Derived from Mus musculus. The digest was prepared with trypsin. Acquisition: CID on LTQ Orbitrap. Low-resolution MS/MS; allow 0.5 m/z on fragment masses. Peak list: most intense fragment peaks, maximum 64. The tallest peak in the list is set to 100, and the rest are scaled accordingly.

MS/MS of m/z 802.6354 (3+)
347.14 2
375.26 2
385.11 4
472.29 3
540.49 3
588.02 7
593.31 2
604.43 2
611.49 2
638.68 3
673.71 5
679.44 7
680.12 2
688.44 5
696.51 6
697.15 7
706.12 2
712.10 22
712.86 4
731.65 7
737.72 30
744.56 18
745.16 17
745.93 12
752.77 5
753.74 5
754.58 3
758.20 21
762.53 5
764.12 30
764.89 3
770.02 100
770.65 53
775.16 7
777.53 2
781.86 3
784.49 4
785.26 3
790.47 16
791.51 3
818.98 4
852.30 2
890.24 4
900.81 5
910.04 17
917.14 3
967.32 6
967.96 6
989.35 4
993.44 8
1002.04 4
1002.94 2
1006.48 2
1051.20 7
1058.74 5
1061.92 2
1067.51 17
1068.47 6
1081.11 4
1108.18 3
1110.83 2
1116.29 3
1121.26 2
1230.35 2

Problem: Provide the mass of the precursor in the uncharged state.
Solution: First m/z − 1.00728, then × 3: 2404.884 Da.

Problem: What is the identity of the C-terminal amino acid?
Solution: K, lysine.

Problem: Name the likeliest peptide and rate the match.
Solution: SSMS(ph)DDDVDS(ph)EDELKMMIAK
Estimated probability: 0.95
Alternatives: -

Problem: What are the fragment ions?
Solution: 593.31 y5; 604.43 y10^2+; 910.04 y15^2+; 588.02 b5; 917.14 b8; 696.51 y12-98^2+; 1002.04 y17-98^2+; 1067.51 y18-98^2+; 712.10 y18-98^3+; 375.26 b4-98; 1230.35 b11-98; 737.72 b13-98^2+; 989.35 b17-98^2+; 770.02 parent-98^3+